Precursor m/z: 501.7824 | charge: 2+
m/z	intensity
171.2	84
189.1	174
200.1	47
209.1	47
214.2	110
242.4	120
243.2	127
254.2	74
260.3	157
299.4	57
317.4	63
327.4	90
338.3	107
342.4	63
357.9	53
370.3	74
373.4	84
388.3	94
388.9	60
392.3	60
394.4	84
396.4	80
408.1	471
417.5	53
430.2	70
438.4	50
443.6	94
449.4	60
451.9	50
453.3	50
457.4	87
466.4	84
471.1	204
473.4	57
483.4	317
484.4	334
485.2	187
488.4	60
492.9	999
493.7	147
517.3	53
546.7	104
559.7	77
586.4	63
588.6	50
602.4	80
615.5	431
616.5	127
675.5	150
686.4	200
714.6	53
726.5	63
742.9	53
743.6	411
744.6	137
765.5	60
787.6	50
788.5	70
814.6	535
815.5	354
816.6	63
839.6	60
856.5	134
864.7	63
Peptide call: TSAGALNQLK
Posterior probability: 50%
Runners-up: TSAGAINQIK (50%)
Mass alone cannot separate the I and L versions.
Measured neutral mass: 1001.550 Da
Marked peaks, assuming the first:
171.2 → b2-H2O
189.1 → b2
242.4 → y2-H2O or b3-H2O
243.2 → y2-NH3 or b3-NH3
260.3 → y2 or b3
299.4 → b4-H2O
317.4 → b4
388.3 → y3 or b5
408.1 → y8²⁺
473.4 → a6
483.4 → b6-H2O
484.4 → y4-H2O
492.9 → prec-H2O²⁺
615.5 → y5
616.5 → y5 iso1
686.4 → y6
743.6 → y7
744.6 → y7 iso1
814.6 → y8
815.5 → y8 iso1
839.6 → b9-NH3
856.5 → b9

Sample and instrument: Organisms in this study: Bathymodiolus thermophilus and Bathymodiolus azoricus. Experimental condition: material: gill tissue. Digestion protease: trypsin. Fragment tolerance: 0.5 m/z.